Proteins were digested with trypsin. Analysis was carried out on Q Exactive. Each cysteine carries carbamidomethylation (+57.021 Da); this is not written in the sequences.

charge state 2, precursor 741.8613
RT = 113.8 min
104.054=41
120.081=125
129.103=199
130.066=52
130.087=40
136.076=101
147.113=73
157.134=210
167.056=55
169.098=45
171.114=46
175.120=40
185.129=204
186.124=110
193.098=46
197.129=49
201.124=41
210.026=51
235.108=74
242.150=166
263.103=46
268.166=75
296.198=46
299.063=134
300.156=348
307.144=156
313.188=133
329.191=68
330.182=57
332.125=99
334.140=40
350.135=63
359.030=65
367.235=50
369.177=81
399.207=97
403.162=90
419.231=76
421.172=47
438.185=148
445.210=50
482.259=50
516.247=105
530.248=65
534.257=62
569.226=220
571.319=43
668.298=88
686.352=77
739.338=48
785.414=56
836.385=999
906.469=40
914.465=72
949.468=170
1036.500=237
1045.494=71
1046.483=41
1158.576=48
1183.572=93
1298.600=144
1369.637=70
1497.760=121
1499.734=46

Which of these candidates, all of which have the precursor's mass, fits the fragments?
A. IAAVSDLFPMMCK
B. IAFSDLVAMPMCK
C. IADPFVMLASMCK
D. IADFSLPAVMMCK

D
Counting the matched b and y ions gives 7 for A, 10 for B, 8 for C and 15 for D.

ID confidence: secure, 99%
Interpreted peaks: y1 147.11; y2 307.14; y3 438.19; y4 569.23; y5 668.30; y6 739.34; y7 836.39; y8 949.47; y9 1036.50; y10 1183.57; y11 1298.60; y12 1369.64; b2 185.13; b3 300.16; b5 534.26; y1-H2O 129.10; y1-NH3 130.09; b5-H2O 516.25; b11-H2O 1158.58; a2 157.13; PA internal 169.10; AV internal 171.11; SL internal 201.12; FS internal 235.11; DF internal 263.10; PAV internal 268.17; DFS-H2O internal 332.13; ADF internal 334.14; DFS internal 350.14; PAVM internal 399.21; ADFS internal 421.17; PAVMM internal 530.25; M immonium 104.05; F immonium 120.08
Likely interfering peptide: AAVAVGAGKPLEIMEVDLEGPR (3+), giving y1 175.12; b3 242.15; b4 313.19; y5 571.32; y6 686.35; y7 785.41; y8 914.47; y9 1045.49; y13 1497.76